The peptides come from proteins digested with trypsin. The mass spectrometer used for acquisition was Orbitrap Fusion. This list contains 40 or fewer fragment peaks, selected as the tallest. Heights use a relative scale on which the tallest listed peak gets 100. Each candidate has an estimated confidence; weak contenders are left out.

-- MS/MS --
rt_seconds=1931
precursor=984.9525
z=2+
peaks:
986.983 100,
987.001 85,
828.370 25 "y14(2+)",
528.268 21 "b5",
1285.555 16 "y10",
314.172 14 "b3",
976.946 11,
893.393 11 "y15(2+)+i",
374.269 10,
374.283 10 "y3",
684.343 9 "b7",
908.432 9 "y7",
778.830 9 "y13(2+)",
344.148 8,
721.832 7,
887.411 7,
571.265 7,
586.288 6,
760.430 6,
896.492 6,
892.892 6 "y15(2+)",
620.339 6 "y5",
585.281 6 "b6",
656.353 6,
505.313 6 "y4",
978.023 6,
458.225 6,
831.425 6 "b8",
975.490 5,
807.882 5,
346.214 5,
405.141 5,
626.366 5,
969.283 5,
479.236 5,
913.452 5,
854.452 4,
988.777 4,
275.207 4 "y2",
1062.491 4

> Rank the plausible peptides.
1. ALEVDGVFDDC(+57.02)QDMVKK [0.99]

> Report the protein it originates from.
Threonine synthase (SAMN02927916_1356, A0ABY0LHE4, Flavobacterium anhuiense), residues 182 to 198; it is shared, with other genes numbering 2.